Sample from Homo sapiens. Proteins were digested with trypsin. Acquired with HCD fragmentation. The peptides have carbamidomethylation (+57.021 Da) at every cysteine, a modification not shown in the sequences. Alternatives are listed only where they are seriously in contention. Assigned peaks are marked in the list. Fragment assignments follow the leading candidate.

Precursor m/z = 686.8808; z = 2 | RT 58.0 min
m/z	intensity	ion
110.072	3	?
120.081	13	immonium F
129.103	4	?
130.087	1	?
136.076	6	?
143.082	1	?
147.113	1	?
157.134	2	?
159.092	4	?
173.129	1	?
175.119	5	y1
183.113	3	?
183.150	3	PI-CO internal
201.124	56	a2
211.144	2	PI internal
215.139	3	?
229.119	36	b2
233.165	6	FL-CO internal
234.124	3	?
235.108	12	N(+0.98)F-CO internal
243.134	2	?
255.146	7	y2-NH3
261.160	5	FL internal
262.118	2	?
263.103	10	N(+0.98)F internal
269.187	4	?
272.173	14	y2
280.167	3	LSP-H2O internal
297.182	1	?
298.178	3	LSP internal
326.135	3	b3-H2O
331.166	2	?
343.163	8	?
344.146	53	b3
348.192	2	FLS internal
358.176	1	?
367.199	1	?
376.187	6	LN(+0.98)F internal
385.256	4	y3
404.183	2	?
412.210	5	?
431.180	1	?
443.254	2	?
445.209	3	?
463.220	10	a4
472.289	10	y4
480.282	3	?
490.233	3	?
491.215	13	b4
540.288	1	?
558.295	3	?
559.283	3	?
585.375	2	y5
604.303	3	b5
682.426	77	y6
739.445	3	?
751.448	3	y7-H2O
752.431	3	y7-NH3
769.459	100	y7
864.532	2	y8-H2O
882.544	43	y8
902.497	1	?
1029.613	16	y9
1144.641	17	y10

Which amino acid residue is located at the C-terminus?
R, that is, arginine.

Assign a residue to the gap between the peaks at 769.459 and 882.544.
For a gap of 113.085, the match is leucine or isoleucine (L/I), with residue mass 113.084.

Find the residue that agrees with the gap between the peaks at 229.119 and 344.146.
Observed difference: 115.027. Matching residue: asparagine (N) with deamidation. Residue mass: 115.027.

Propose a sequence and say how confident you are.
DLN(+0.98)FLSPISLPR [secure]

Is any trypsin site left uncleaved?
Missed sites: 0.

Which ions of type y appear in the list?
y1, y2, y3, y4, y5, y6, y7, y8, y9 and y10.

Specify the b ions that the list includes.
b2, b3, b4 and b5.